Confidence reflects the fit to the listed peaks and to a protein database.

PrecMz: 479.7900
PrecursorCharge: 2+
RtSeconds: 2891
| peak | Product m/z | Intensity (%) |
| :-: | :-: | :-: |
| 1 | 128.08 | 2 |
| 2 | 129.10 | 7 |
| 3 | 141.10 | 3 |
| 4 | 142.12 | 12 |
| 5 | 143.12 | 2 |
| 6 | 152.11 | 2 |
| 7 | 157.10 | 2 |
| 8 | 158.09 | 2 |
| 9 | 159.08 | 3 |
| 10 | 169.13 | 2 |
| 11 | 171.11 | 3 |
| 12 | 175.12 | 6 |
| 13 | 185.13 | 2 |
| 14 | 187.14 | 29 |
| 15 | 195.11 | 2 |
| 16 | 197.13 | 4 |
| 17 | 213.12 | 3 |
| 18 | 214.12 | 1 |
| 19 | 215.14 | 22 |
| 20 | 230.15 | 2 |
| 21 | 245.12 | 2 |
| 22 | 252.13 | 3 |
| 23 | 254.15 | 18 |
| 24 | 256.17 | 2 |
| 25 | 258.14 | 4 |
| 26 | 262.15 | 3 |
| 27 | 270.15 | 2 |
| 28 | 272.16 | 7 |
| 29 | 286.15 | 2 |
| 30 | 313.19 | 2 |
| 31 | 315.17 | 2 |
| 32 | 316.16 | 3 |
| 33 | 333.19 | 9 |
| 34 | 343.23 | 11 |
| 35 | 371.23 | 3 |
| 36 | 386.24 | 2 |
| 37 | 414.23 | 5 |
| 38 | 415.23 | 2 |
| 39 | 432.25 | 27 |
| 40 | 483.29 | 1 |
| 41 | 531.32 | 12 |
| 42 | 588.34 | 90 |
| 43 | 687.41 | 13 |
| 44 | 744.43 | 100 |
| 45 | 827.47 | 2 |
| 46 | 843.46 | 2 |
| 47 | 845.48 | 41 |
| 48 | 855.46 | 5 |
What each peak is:
* 175.12 = y1 +R
* 262.15 = y2 +S
* 333.19 = y3 +A
* 432.25 = y4 +V
* 531.32 = y5 +V
* 588.34 = y6 +G
* 687.41 = y7 +V
* 744.43 = y8 +G
* 845.48 = y9 +T
* 215.14 = b2 +IT
* 272.16 = b3 +G
* 371.23 = b4 +V
* 158.09 = y1-NH3
* 245.12 = y2-NH3
* 316.16 = y3-NH3
* 415.23 = y4-NH3
* 827.47 = y9-H2O
* 414.23 = y9-H2O^2
* 197.13 = b2-H2O
* 254.15 = b3-H2O
* 187.14 = a2
* 343.23 = a4
* 129.10 = internal-GV-CO
* 143.12 = internal-VA-CO
* 157.10 = internal-GV
* 159.08 = internal-TG
* 171.11 = internal-VA
* 214.12 = internal-GVG
* 256.17 = internal-VGV
* 258.14 = internal-TGV
* 313.19 = internal-GVGV
* 315.17 = internal-TGVG
First choice: ITGVGVVASR
Est. probability: 90%
Lower-ranked matches: n/a
PTMs: none; Matched intensity: 90%; Cleavages seen: 9 of 9; From protein: Multivesicular body subunit 12B (MVB12B, Q9H7P6); Measured neutral mass: 957.565 Da

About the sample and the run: Sample: Homo sapiens. The fragmentation method was HCD.